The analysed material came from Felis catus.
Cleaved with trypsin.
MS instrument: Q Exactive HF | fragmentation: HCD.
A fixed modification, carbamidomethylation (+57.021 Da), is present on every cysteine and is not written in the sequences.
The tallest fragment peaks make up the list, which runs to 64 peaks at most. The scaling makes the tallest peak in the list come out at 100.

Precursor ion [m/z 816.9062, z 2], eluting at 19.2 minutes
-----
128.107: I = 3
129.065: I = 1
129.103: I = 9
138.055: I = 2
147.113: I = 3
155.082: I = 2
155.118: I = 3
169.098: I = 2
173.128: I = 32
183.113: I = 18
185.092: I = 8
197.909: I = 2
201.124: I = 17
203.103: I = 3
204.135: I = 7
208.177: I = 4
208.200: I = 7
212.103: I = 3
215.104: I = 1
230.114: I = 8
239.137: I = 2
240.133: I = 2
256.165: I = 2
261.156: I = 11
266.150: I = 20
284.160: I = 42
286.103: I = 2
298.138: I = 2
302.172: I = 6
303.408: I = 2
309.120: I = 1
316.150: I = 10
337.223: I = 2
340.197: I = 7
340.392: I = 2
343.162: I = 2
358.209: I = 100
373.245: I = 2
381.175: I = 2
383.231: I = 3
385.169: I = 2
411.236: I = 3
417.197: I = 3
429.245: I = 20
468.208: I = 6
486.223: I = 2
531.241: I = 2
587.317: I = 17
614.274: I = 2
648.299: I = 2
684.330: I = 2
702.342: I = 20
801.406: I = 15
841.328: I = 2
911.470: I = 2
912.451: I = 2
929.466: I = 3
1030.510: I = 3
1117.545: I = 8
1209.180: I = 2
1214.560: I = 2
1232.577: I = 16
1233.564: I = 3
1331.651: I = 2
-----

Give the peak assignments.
{"y1 +K": 147.113, "y2 +G": 204.135, "y3 +G": 261.156, "y4 +P": 358.209, "y5 +A": 429.245, "y7 +GT": 587.317, "y8 +D": 702.342, "y9 +V": 801.406, "y10 +Q": 929.466, "y11 +T": 1030.510, "y12 +S": 1117.545, "y13 +D": 1232.577, "y14 +V": 1331.651, "b2 +VT": 201.124, "b3 +T": 302.172, "y1-H2O": 129.103, "y4-H2O": 340.197, "y8-H2O": 684.330, "y8-NH3(2+)": 343.162, "y10-H2O": 911.470, "y10-NH3": 912.451, "y13-H2O": 1214.560, "b2-H2O": 183.113, "b3-H2O": 284.160, "b4-H2O": 383.231, "a2": 173.128, "int PG": 155.082, "int AP": 169.098, "int TT-H2O": 185.092, "int TT": 203.103, "int PGG": 212.103, "int VD": 215.104, "int TQ": 230.114, "int TVD-H2O": 298.138, "int TVD": 316.150, "int TTVD": 417.197}

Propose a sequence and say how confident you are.
VTTVDSTQVDGTAPGGK, high, 99%